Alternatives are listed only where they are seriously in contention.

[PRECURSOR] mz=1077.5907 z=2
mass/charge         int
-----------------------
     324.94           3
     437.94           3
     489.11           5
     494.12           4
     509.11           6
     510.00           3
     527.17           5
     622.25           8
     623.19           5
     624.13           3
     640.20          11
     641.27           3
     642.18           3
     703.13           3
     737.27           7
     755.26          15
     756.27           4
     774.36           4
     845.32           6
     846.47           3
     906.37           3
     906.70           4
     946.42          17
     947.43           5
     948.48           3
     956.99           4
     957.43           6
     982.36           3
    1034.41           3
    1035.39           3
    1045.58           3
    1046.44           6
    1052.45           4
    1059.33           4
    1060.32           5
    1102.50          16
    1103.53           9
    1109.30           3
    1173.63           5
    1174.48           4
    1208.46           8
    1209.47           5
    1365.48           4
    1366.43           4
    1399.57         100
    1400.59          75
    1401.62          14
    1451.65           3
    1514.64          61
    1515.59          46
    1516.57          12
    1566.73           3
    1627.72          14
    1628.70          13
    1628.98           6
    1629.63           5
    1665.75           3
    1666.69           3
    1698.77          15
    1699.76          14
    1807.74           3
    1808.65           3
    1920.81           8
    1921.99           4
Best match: IQTIAIDPEAGVTAADVAAISK
Estimated confidence: fairly high, 90%
Other possibilities: nothing close
Mods: none; Molecular formula: C94H160N24O33; Precursor mass error: +4.1 ppm; Matched intensity: 85%; Precursor neutral mass: 2153.167 Da; Residues the ladder does not order: I1-Q2, P8-E9, S21-K22
Peak assignments: 324.94: b3-H2O; 489.11: y5; 509.11: b5-H2O; 510.00: b5-H2O 13C; 527.17: b5; 622.25: b6-H2O; 640.20: b6; 641.27: b6 13C; 703.13: y7; 737.27: b7-H2O; 755.26: b7; 774.36: y8; 845.32: y9; 846.47: y9 13C; 906.37: y19^2; 946.42: y10; 947.43: y10 13C; 956.99: y20^2; 1034.41: b10-H2O; 1035.39: b10-NH3; 1045.58: y11; 1052.45: b10; 1102.50: y12; 1103.53: y12 13C; 1109.30: b11; 1173.63: y13; 1174.48: y13 13C; 1208.46: b12; 1209.47: b12 13C; 1399.57: y15; 1400.59: y15 13C; 1451.65: b15; 1514.64: y16; 1515.59: y16 13C; 1566.73: b16; 1627.72: y17; 1628.70: y17 13C; 1665.75: b17; 1666.69: b17 13C; 1698.77: y18; 1699.76: y18 13C; 1807.74: b19; 1808.65: b19 13C; 1920.81: b20; 1921.99: b20 13C

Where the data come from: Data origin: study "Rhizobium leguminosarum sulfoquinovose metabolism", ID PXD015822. The sample analysed here came from Rhizobium cf. leguminosarum. Sample details: material: whole cell lysate; treatment: sulfoquinovose. Digestion enzyme: trypsin. The fragmentation method was CID, and the measurements were made on LTQ Orbitrap Elite. Expect fragment mass errors of up to 0.5 m/z.